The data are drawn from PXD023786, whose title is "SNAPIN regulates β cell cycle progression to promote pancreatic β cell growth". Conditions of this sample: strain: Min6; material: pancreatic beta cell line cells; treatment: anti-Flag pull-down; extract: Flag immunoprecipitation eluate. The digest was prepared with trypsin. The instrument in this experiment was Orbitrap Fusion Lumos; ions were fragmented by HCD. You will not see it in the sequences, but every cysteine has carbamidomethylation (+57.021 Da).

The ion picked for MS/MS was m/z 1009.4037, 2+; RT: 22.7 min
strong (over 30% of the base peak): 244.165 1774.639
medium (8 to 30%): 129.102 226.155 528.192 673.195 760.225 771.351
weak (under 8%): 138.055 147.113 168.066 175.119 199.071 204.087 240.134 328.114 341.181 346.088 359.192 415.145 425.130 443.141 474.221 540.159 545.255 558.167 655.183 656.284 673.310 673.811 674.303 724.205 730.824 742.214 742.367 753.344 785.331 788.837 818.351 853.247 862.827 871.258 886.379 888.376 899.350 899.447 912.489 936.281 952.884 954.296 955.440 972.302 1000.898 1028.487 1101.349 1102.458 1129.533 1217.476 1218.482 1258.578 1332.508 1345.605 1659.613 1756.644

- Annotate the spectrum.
  y1 at 147.113, y2 at 244.165, y3 at 359.192, y4 at 474.221, y5 at 545.255, y6 at 674.303, y7 at 771.351, y8 at 899.447, y9 at 1028.487, y10 at 1129.533, y11 at 1258.578, y12 at 1345.605, y12^2 at 673.310, y13^2 at 730.824, b2 at 199.071, b3 at 328.114, b4 at 443.141, b5 at 558.167, b6 at 673.195, b7 at 760.225, b15 at 1659.613, b16 at 1774.639, y1-H2O at 129.102, y2-H2O at 226.155, y3-H2O at 341.181, y6-H2O at 656.284, y7-H2O at 753.344, b4-H2O at 425.130, b5-H2O at 540.159, b6-H2O at 655.183, b7-H2O at 742.214, b8-H2O at 871.258, b9-H2O at 972.302, b10-H2O at 1101.349, a4 at 415.145, p-NH3^2 at 1000.898, int(DDD) at 346.088, int(PEADD) at 528.192, y12^2 13C at 673.811

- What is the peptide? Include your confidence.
  [Gln->pyro-Glu]-QSEDDDSETEKPEADDPK
Certainty: almost certain, 99%

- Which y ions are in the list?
  y1, y2, y3, y4, y5, y6, y7, y8, y9, y10, y11, y12 and y13.

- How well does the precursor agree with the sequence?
  Using the theoretical m/z of 1009.4033, one obtains an error of +0.4 ppm.

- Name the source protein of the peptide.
  SAP30-binding protein (Sap30bp, Q02614), residues 71 to 88.